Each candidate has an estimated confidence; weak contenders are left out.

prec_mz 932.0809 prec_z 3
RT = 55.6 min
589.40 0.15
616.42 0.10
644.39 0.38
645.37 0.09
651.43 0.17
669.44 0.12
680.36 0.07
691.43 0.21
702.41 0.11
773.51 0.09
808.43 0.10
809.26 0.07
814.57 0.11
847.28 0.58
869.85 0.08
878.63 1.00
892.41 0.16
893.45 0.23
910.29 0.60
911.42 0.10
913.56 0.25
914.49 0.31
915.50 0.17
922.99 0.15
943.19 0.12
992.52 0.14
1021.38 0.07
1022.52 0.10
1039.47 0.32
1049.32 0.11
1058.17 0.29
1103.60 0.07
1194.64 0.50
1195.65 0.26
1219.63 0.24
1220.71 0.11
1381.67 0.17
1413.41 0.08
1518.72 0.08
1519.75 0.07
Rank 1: NTSDYVMVEPNYPSSSSYAINNGER
Reliability: 0.90
Not ruled out: n/a
Monoisotopic mass: 2793.2188 Da; From protein: Uncharacterized protein (A0A8W8KZA3); Position in protein: 49-73; Organism: Magallana gigas
Ion assignments: y16²⁺ 878.63, b8 910.29, b9 1039.47, y19²⁺ 1058.17, b8-NH3 893.45, y13²⁺ 691.43, y13 1381.67, b8-H2O 892.41, y5 589.40, y18²⁺ 992.52, y17²⁺ 943.19, y6 702.41, b8+i 911.42, b9-NH3 1022.52, y7 773.51, b6 680.36, b9-H2O 1021.38, b20²⁺ 1103.60

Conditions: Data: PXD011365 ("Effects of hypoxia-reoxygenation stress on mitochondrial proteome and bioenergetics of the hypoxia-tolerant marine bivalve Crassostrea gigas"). Source organism: Magallana gigas. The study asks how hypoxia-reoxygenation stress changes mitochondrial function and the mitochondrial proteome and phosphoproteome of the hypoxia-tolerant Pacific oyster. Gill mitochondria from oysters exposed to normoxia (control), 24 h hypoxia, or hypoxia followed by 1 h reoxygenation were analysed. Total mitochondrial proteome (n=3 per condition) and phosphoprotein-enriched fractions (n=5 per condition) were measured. Sample conditions: material: gill mitochondria. Proteolysis: trypsin. For these spectra the fragmentation method was CID. MS2 resolution: low (0.5 m/z tolerance).